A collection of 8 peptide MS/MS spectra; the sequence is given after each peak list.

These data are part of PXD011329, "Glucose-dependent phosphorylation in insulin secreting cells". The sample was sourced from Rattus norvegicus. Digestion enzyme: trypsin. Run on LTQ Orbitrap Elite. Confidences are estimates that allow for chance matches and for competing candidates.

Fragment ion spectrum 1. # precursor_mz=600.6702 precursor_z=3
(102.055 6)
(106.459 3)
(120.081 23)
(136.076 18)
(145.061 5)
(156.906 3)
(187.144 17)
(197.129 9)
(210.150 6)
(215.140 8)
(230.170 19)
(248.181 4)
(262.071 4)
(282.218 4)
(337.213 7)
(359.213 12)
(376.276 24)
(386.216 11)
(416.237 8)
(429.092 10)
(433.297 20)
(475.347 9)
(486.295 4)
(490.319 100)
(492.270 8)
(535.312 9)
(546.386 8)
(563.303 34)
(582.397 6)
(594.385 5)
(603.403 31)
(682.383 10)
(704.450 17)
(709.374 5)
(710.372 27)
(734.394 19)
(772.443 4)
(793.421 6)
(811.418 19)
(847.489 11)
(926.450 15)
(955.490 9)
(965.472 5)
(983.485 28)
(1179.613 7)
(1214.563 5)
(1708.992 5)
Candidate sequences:
- (tmt)-EGFFTN(deam)GLTLGGK(tmt) [0.90]
Modified residues: a TMT 6/10/11-plex tag on the N-terminus, deamidation on N6 and a TMT 6/10/11-plex tag on K13 | Matched intensity: 64%
Fragment assignments: 102.055 E immonium, 120.081 F immonium, 187.144 int LT-CO, 197.129 int LT-H2O, 215.140 int LT, 230.170 intact tag, 359.213 b1, 376.276 y1, 416.237 b2, 433.297 y2, 486.295 y8-H2O++, 490.319 y3, 535.312 a3, 563.303 b3, 603.403 y4, 704.450 y5, 710.372 b4, 811.418 b5, 926.450 b6

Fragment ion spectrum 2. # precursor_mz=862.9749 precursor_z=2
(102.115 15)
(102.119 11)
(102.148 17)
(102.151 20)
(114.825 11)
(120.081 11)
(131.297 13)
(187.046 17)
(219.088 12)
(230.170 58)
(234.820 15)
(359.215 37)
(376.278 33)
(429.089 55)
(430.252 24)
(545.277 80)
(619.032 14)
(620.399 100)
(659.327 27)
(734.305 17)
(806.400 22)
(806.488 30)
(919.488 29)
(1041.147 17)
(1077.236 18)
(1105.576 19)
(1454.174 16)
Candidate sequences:
- (tmt)-EAN(deam)NFLWPFK(tmt) [0.98]
Modified residues: a TMT 6/10/11-plex tag on the N-terminus, deamidation on N3 and a TMT 6/10/11-plex tag on K10 | Matched intensity: 64%
Fragment assignments: 120.081 F immonium, 230.170 intact tag, 359.215 b1, 376.278 y1, 430.252 b2, 545.277 b3, 620.399 y3, 659.327 b4, 806.400 b5, 806.488 y4, 919.488 b6, 1105.576 b7

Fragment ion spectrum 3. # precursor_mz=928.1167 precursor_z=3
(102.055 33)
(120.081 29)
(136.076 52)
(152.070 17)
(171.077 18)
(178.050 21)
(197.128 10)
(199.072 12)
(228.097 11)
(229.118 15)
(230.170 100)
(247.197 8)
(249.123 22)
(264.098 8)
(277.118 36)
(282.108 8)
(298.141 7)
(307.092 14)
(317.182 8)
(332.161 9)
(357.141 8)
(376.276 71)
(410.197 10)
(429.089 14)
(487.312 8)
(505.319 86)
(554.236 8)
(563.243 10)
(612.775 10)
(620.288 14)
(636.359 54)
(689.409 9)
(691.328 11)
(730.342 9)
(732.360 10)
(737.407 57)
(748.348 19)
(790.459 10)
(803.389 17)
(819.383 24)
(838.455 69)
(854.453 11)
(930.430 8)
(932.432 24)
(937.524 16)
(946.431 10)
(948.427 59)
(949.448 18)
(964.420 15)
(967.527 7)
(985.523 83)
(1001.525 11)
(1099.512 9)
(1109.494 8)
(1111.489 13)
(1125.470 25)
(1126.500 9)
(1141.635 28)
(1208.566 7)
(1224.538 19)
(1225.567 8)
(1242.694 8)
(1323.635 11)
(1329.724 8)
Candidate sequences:
- (tmt)-W(diox)GDAGAEYVVESTGNFTTMEK(tmt) [0.85]
Modified residues: a TMT 6/10/11-plex tag on the N-terminus, dioxidation on W1 and a TMT 6/10/11-plex tag on K21 | Matched intensity: 60%
Fragment assignments: 102.055 E immonium, 120.081 F immonium, 136.076 Y immonium, 229.118 int VE, 230.170 intact tag, 249.123 int FT, 376.276 y1, 487.312 y2-H2O, 505.319 y2, 620.288 b3, 636.359 y3, 691.328 b4, 730.342 b5-H2O, 737.407 y4, 748.348 b5, 819.383 b6, 838.455 y5, 948.427 b7, 985.523 y6, 1111.489 b8

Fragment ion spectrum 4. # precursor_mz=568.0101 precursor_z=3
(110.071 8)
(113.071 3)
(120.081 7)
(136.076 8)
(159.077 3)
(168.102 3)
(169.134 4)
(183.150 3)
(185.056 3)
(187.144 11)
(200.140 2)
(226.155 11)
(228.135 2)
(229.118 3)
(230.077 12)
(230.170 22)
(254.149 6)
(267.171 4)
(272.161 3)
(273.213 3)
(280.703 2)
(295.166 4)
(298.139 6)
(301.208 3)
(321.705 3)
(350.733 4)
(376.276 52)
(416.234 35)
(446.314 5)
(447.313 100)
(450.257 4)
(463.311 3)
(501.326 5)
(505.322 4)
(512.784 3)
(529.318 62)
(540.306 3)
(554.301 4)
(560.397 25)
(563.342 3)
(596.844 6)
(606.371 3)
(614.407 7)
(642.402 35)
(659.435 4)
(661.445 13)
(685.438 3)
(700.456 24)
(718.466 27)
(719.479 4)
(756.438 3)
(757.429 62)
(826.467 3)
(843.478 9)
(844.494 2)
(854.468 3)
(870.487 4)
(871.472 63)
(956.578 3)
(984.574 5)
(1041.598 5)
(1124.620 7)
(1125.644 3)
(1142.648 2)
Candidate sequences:
- (tmt)-ADLIN(deam)NLGTIAK(tmt) [0.90]
- (tmt)-ADLINN(deam)LGTIAK(tmt) [0.10]
Modified residues: a TMT 6/10/11-plex tag on the N-terminus, deamidation on N5 and a TMT 6/10/11-plex tag on K12 | Matched intensity: 79%
Fragment assignments, assuming the first: 159.077 int GT, 200.140 int NL-CO, 228.135 int NL, 229.118 int DL, 230.077 int N(deam)N, 230.170 intact tag, 254.149 int LGT-H2O, 272.161 int LGT, 273.213 a1, 280.703 y3++, 301.208 b1, 350.733 y5-H2O++, 376.276 y1, 416.234 b2, 447.313 y2, 501.326 a3, 529.318 b3, 560.397 y3, 614.407 a4, 642.402 b4, 661.445 y4, 700.456 y5-H2O, 718.466 y5, 757.429 b5, 843.478 a6, 871.472 b6, 1124.620 b9-H2O

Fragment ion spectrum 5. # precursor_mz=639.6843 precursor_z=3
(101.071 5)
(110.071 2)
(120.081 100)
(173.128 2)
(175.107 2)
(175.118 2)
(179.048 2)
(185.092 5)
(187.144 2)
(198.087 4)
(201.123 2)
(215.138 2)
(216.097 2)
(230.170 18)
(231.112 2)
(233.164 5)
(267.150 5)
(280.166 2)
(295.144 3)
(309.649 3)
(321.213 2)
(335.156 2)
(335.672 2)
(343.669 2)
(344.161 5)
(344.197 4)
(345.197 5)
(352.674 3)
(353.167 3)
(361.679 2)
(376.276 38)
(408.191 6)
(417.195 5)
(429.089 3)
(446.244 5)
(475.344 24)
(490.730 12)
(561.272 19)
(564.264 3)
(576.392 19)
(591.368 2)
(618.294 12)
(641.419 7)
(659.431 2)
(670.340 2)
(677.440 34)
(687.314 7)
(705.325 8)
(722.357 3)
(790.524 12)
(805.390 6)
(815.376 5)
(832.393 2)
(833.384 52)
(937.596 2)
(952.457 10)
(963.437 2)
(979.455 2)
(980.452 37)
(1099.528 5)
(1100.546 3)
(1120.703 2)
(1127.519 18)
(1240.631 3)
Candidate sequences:
- (tmt)-DTN(deam)GSQFFITTVK(tmt) [0.99]
Modified residues: a TMT 6/10/11-plex tag on the N-terminus, deamidation on N3 and a TMT 6/10/11-plex tag on K13 | Matched intensity: 82%
Fragment assignments: 101.071 Q immonium, 120.081 F immonium, 173.128 int TV-CO, 187.144 int IT-CO, 198.087 int SQ-H2O, 201.123 int TV, 215.138 int IT, 216.097 int SQ, 230.170 intact tag, 267.150 int FF-CO, 295.144 int FF, 345.197 b1, 376.276 y1, 446.244 b2, 475.344 y2, 561.272 b3, 576.392 y3, 618.294 b4, 659.431 y4-H2O, 677.440 y4, 687.314 b5-H2O, 705.325 b5, 790.524 y5, 805.390 a6, 815.376 b6-H2O, 833.384 b6, 937.596 y6, 952.457 a7, 980.452 b7, 1099.528 a8, 1127.519 b8

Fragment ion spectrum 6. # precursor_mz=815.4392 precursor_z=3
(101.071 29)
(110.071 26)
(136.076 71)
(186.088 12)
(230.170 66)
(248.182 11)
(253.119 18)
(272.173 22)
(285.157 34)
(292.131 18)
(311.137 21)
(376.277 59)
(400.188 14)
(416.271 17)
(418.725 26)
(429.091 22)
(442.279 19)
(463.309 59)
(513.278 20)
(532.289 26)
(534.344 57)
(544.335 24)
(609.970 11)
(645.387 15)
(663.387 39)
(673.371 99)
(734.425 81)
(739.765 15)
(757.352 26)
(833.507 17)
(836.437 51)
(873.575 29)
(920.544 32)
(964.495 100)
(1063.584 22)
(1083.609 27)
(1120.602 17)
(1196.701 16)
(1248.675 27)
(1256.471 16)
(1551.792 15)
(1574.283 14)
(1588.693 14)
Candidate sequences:
- (tmt)-SVQEYQVGQLYSVAEASK(tmt) [0.99]
Modified residues: a TMT 6/10/11-plex tag on the N-terminus and a TMT 6/10/11-plex tag on K18 | Matched intensity: 61% | Cleavage: one end was not made by the enzyme
Fragment assignments: 101.071 Q immonium, 136.076 Y immonium, 186.088 int GQ, 230.170 intact tag, 285.157 int QVG, 292.131 int YQ, 376.277 y1, 416.271 b2, 463.309 y2, 534.344 y3, 544.335 b3, 645.387 y4-H2O, 663.387 y4, 673.371 b4, 734.425 y5, 836.437 b5, 964.495 b6

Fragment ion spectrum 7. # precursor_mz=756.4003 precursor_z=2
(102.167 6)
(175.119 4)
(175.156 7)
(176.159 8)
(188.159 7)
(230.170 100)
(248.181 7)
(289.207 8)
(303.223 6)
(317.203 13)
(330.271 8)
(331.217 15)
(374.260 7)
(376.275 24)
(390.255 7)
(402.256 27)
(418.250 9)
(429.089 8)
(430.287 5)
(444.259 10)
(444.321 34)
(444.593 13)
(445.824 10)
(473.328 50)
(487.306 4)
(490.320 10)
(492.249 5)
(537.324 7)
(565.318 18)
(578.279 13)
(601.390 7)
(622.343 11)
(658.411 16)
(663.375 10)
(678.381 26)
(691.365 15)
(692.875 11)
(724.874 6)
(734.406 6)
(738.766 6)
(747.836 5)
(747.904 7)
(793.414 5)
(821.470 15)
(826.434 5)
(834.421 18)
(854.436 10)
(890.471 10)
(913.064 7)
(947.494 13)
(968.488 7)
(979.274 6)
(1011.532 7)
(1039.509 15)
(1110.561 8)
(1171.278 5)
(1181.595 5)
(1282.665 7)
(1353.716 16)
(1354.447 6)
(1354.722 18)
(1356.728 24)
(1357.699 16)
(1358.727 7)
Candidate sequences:
- (tmt)-TAYGPN(deam)GMNK(tmt) [0.99]
Modified residues: a TMT 6/10/11-plex tag on the N-terminus, deamidation on N6 and a TMT 6/10/11-plex tag on K10 | Matched intensity: 39%
Fragment assignments: 230.170 intact tag, 303.223 a1, 331.217 b1, 374.260 a2, 376.275 y1, 402.256 b2, 490.320 y2, 537.324 a3, 565.318 b3, 622.343 b4, 678.381 y4, 793.414 y5, 834.421 b6, 890.471 y6, 947.494 y7, 1110.561 y8, 1181.595 y9

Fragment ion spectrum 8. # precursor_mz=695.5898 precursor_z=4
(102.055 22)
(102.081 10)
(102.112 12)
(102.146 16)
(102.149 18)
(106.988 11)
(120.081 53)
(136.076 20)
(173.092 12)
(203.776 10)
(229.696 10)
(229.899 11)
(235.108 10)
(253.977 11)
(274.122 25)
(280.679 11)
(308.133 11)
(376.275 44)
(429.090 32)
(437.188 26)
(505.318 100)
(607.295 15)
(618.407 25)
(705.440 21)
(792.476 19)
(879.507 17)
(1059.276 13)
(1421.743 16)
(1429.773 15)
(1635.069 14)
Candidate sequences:
- LC(cam)YVALDFEQEMATAASSSSLEK(tmt) [0.90]
Modified residues: carbamidomethylation on C2 and a TMT 6/10/11-plex tag on K23 | Matched intensity: 63%
Fragment assignments: 102.055 E immonium, 120.081 F immonium, 136.076 Y immonium, 173.092 int AT, 274.122 b2, 376.275 y1, 437.188 b3, 505.318 y2, 607.295 b5, 618.407 y3, 705.440 y4, 792.476 y5, 879.507 y6